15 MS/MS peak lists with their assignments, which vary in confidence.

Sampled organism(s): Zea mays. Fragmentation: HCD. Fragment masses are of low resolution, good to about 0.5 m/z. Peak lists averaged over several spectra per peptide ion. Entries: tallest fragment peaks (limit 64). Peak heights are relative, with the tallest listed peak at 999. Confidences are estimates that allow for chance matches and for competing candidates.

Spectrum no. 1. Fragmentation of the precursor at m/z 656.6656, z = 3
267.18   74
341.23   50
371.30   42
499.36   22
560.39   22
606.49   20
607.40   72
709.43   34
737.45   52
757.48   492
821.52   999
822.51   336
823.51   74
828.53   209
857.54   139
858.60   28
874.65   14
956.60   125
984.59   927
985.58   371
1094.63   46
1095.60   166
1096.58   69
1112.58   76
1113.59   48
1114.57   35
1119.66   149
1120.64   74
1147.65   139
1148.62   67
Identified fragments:
821.52 y7
1112.58 y9
757.48 b6
1147.65 b9
341.23 y3-H2O
607.40 y5-H2O
1094.63 y9-H2O
1095.60 y9-NH3
371.30 a3
499.36 a4
828.53 a7
956.60 a8
1119.66 a9
984.59 y8 or b8
822.51 y7 M+1
1096.58 y9-NH3 M+1
1113.59 y9 M+1
1148.62 b9 M+1
Rank 1: RELQETVQYPVEHPDK (confidence 90%)
Stretches of unproven order: R1-T6, Q8-Y9, P10-K16

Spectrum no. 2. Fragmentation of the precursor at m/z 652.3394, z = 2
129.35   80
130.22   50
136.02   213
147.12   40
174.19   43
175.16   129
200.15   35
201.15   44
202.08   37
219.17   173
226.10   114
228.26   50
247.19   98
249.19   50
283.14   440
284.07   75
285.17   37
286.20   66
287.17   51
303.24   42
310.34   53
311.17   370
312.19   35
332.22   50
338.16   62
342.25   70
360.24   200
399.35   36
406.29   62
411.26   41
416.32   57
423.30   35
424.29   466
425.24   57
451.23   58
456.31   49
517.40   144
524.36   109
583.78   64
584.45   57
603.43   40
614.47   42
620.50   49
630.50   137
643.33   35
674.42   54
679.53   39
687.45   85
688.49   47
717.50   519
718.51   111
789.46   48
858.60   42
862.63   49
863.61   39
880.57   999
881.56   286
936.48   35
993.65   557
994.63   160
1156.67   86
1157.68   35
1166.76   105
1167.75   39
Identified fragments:
175.16 y1
303.24 y2
416.32 y3
517.40 y4
630.50 y5
717.50 y6
880.57 y7
993.65 y8
1156.67 y9
311.17 b2
424.29 b3
674.42 b5
286.20 y2-NH3
399.35 y3-NH3
862.63 y7-H2O
406.29 b3-H2O
283.14 a2
136.02 immonium Y
425.24 b3 M+1
718.51 y6 M+1
881.56 y7 M+1
994.63 y8 M+1
1157.68 y9 M+1
Rank 1: M(ox)YLYSLTLQR (confidence 99%)
Stretches of unproven order: none

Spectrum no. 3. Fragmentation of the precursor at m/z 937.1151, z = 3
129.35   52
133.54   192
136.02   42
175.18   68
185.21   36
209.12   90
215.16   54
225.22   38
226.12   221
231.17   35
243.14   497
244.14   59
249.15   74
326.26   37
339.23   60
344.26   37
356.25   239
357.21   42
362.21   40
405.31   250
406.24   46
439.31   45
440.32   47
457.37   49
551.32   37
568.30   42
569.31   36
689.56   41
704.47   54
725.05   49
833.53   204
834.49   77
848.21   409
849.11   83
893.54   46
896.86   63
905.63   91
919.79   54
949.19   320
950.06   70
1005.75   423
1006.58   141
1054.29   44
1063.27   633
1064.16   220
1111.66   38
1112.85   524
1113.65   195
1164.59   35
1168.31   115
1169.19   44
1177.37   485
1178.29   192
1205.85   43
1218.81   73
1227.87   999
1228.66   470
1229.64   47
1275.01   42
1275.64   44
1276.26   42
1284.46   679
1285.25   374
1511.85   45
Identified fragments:
175.18 y1
405.31 y3
704.47 y6
833.53 y7
1164.59 y10
689.56 y12++
725.05 y13++
848.21 y15++
905.63 y16++
949.19 y17++
1005.75 y18++
1063.27 y19++
1112.85 y20++
1177.37 y21++
1227.87 y22++
1284.46 y23++
243.14 b2
356.25 b3
457.37 b4
1168.31 y21-H2O++
1218.81 y22-H2O++
225.22 b2-H2O
226.12 b2-NH3
339.23 b3-NH3
439.31 b4-H2O
440.32 b4-NH3
568.30 b5-H2O
215.16 a2
357.21 b3 M+1
406.24 y3 M+1
834.49 y7 M+1
Rank 1: NQLTEVDISDFVAGRSEDEALDVMR (confidence 99%)
Stretches of unproven order: N1-Q2, F11-V12, G14-R15, S16-D18, A20-D22, V23-M24

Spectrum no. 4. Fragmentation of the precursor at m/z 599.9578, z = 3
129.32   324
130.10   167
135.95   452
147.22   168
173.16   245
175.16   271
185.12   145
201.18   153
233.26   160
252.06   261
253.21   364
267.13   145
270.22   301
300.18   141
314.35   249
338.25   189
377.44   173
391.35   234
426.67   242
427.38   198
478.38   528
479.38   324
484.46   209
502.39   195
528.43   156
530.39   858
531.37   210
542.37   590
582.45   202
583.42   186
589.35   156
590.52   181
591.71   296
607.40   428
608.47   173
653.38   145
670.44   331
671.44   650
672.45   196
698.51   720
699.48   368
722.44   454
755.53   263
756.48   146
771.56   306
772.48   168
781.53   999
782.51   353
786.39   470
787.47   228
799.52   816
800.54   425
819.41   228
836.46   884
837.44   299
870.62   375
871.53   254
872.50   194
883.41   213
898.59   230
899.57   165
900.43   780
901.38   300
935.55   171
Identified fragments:
175.16 y1
338.25 y2
542.37 y4
671.44 y5
786.39 y6
900.43 y7
270.22 b2
530.39 b4
314.35 b5++
698.51 b6
799.52 b7
898.59 b8
653.38 y5-H2O
883.41 y7-NH3
253.21 b2-NH3
391.35 b7-H2O++
502.39 a4
531.37 b4 M+1
672.45 y5 M+1
699.48 b6 M+1
787.47 y6 M+1
800.54 b7 M+1
899.57 b8 M+1
901.38 y7 M+1
Rank 1: LRPYPATVNDEGM(ox)YR (confidence 99%)
Stretches of unproven order: L1-R2, P3-Y4, G12-M13

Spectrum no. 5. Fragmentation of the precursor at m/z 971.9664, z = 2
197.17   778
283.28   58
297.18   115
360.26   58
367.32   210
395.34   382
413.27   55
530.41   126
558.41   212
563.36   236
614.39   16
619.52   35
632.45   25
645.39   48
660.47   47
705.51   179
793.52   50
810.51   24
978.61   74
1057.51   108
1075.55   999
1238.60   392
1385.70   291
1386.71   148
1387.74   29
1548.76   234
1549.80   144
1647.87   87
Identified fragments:
978.61 y9
1075.55 y10
1238.60 y11
1385.70 y12
1548.76 y13
1647.87 y14
197.17 b2
395.34 b4
558.41 b5
705.51 b6
645.39 y6-H2O
1057.51 y10-H2O
367.32 a4
530.41 a5
1386.71 y12 M+1
1549.80 y13 M+1
Rank 1: PVVVYFYPADETPGC(cam)TK (confidence 90%)
Stretches of unproven order: P1-V2, A9-K17

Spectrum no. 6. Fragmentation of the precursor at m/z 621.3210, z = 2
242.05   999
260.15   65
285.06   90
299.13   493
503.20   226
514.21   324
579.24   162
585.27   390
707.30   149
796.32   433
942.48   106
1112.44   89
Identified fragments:
796.32 y7
242.05 b2
299.13 b3
503.20 y4-H2O
Rank 1: LQGFFAGQVM(ox)K (confidence 90%)
Stretches of unproven order: L1-Q2, F5-K11

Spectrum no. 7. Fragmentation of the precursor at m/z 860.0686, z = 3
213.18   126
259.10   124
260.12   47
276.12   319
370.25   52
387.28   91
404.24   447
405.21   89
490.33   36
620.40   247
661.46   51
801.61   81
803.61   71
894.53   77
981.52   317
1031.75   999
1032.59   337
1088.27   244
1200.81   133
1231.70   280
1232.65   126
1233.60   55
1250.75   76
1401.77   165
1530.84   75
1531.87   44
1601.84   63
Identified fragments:
894.53 y7
981.52 y8
1231.70 y10
1401.77 y12
1530.84 y13
1601.84 y14
801.61 y14++
1031.75 y18++
1088.27 y19++
276.12 b2
404.24 b3
387.28 b3-NH3
259.10 b2-NH3 or b4++
405.21 b3 M+1
1232.65 y10 M+1
1531.87 y13 M+1
Rank 1: M(ox)QQLPDFTAEGLHLSEISTEC(cam)R (confidence 90%)
Stretches of unproven order: M1-Q2, P5-T8, G11-L12, H13-L14, E16-R22

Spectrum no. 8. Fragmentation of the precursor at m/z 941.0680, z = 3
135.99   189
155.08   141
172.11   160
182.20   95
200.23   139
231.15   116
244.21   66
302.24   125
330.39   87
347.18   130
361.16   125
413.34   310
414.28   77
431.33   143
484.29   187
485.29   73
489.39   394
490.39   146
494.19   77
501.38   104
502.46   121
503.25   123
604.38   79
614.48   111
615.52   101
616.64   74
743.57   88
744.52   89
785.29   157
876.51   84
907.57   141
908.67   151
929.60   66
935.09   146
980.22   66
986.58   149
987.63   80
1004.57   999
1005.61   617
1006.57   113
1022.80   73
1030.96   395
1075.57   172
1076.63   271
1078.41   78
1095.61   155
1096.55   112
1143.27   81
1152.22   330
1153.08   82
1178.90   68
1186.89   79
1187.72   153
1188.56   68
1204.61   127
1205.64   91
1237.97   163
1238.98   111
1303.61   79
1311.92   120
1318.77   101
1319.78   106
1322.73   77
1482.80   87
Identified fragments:
489.39 y3
604.38 y4
907.57 y7
1004.57 y8
1075.57 y9
1204.61 y10
1319.78 y11
1482.80 y12
785.29 y13++
1030.96 y17++
1095.61 y18++
1152.22 y19++
1187.72 y20++
1237.97 y21++
1311.92 y22++
200.23 b2
347.18 b3
986.58 y8-H2O
1143.27 y19-H2O++
182.20 b2-H2O
431.33 b4-NH3
501.38 b5-H2O
614.48 b6-H2O
744.52 b7-NH3
1322.73 b12-NH3
172.11 a2
935.09 precursor-H2O+++
490.39 y3 M+1
987.63 y8-H2O M+1
1005.61 y8 M+1
1205.64 y10 M+1
Rank 1: QAFTALETC(cam)DDSYN(deam)EAPSSEDWRK (confidence 99%)
Stretches of unproven order: Q1-A2, T8-D11, S18-E20, W22-K24

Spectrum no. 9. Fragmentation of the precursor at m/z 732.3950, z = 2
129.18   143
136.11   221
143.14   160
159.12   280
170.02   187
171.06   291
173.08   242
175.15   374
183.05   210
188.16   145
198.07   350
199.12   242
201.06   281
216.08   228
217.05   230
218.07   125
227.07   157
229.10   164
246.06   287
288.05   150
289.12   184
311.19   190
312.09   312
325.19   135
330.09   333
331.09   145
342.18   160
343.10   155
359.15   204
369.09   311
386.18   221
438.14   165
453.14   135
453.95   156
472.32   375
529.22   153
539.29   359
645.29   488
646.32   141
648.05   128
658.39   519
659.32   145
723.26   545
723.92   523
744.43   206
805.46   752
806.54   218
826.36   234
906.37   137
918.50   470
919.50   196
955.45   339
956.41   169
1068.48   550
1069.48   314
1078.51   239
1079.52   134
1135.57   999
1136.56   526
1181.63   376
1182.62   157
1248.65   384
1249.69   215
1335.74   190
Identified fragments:
175.15 y1
246.06 y2
359.15 y3
472.32 y4
658.39 y5
805.46 y6
918.50 y7
1078.51 y8
1135.57 y9
1248.65 y10
1335.74 y11
216.08 b2
386.18 b4
229.10 y2-NH3
342.18 y3-NH3
198.07 b2-H2O
311.19 b3-H2O
312.09 b3-NH3
369.09 b4-NH3
529.22 b5-NH3
188.16 a2
723.26 precursor-H2O++
159.12 immonium W
806.54 y6 M+1
919.50 y7 M+1
1079.52 y8 M+1
1136.56 y9 M+1
1249.69 y10 M+1
Rank 1: QSIGC(cam)LFWLLAR (confidence 99%)
Stretches of unproven order: none

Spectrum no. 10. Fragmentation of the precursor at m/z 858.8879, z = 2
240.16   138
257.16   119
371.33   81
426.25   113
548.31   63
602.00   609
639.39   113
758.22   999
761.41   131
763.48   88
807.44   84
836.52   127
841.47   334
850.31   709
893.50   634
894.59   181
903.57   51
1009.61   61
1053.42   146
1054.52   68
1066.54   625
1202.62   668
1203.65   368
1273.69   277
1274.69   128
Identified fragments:
836.52 y7
893.50 y8
1202.62 y11
602.00 y11++
1273.69 y12
758.22 y16++
1053.42 b13
257.16 y2-NH3
371.33 y3-NH3
761.41 y6-H2O
426.25 b6-H2O
807.44 b10-NH3
850.31 precursor-H2O++
894.59 y8 M+1
1054.52 b13 M+1
1203.65 y11 M+1
1274.69 y12 M+1
Rank 1: NSGGGAAHGDGGDIYNVR (confidence 90%)
Stretches of unproven order: N1-S2, G3-A6, H8-D10, G12-D13, I14-R18

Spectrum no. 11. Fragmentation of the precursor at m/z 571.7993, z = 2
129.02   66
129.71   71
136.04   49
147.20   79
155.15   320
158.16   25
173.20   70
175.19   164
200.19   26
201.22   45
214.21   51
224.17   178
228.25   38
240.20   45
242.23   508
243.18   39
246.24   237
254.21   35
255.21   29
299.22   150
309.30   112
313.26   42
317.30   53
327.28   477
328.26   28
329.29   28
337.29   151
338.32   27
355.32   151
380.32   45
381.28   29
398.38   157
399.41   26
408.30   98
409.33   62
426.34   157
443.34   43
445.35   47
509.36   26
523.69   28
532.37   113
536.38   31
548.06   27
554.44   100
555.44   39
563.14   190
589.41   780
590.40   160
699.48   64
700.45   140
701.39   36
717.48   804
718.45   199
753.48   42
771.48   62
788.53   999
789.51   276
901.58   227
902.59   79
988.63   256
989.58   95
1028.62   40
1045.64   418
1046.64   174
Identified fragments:
175.19 y1
246.24 y2
317.30 y3
445.35 y4
532.37 y5
589.41 y6
717.48 y7
788.53 y8
901.58 y9
988.63 y10
1045.64 y11
155.15 b2
242.23 b3
355.32 b4
426.34 b5
554.44 b6
158.16 y1-NH3
228.25 y2-H2O
299.22 y3-H2O
699.48 y7-H2O
700.45 y7-NH3
771.48 y8-NH3
1028.62 y11-NH3
224.17 b3-H2O
337.29 b4-H2O
408.30 b5-H2O
536.38 b6-H2O
214.21 a3
327.28 a4
398.38 a5
563.14 precursor-H2O++
555.44 b6 M+1
590.40 y6 M+1
701.39 y7-NH3 M+1
718.45 y7 M+1
789.51 y8 M+1
902.59 y9 M+1
989.58 y10 M+1
1046.64 y11 M+1
Rank 1: PGSLAQGSQAAR (confidence 99%)
Stretches of unproven order: none

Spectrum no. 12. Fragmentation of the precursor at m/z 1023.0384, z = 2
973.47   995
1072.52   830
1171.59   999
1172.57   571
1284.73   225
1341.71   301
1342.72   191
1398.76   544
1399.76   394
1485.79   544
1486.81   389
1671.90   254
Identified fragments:
1072.52 y10
1171.59 y11
1284.73 y12
1341.71 y13
1398.76 y14
1485.79 y15
1671.90 y17
973.47 y9 or b10
1172.57 y11 M+1
1342.72 y13 M+1
1399.76 y14 M+1
1486.81 y15 M+1
Rank 1: M(ox)LLDASGGIVVTNDGNAILR (confidence 90%)
Stretches of unproven order: M1-L3, D4-A5, V11-R20

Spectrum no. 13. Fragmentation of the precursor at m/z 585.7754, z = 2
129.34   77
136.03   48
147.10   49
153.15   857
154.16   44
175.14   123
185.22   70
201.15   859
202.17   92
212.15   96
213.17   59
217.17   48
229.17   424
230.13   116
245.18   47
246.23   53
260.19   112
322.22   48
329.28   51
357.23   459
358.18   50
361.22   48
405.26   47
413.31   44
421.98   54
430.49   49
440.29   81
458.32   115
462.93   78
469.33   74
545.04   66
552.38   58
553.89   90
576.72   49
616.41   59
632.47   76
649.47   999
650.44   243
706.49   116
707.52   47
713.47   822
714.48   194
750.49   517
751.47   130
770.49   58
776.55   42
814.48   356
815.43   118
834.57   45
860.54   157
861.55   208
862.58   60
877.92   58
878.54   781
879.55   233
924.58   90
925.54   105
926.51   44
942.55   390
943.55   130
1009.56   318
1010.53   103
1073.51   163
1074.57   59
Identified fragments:
175.14 y1
322.22 y2
469.33 y3
616.41 y4
713.47 y5
814.48 y6
942.55 y7
1073.51 y8
229.17 b2
357.23 b3
458.32 b4
924.58 y7-H2O
925.54 y7-NH3
212.15 b2-NH3
440.29 b4-H2O
201.15 a2
329.28 a3
358.18 b3 M+1
714.48 y5 M+1
815.43 y6 M+1
926.51 y7-NH3 M+1
943.55 y7 M+1
1074.57 y8 M+1
Rank 1: PMQTPFFM(ox)R (confidence 99%)
Stretches of unproven order: none

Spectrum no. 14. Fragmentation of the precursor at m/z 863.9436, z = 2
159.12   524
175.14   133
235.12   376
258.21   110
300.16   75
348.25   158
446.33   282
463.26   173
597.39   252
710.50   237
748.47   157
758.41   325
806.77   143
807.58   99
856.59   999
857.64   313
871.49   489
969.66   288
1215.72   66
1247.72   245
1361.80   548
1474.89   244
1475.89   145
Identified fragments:
446.33 y3
856.59 y7
969.66 y8
1247.72 y10
1361.80 y11
1474.89 y12
806.77 y13++
758.41 b6
871.49 b7
235.12 b2-H2O
348.25 b3-H2O
463.26 b4-NH3
159.12 immonium W
857.64 y7 M+1
1475.89 y12 M+1
Rank 1: N(deam)HINYDIPLEAWIK (confidence 50%) or NHIN(deam)YDIPLEAWIK (confidence 45%)

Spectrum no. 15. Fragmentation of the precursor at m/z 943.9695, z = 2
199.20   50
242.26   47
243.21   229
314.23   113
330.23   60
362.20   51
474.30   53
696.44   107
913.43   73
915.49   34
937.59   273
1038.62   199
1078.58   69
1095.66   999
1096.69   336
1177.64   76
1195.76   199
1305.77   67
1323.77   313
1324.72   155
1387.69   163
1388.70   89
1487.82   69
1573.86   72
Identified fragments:
696.44 y5
937.59 y8
1038.62 y9
1095.66 y10
1323.77 y12
1573.86 y14
243.21 b2
314.23 b3
1177.64 y11-NH3
1096.69 y10 M+1
1324.72 y12 M+1
Rank 1: LEASYEVGTAGLNYMLR (confidence 99%)
Stretches of unproven order: L1-E2, S4-Y5, E6-V7, A10-L12, N13-R17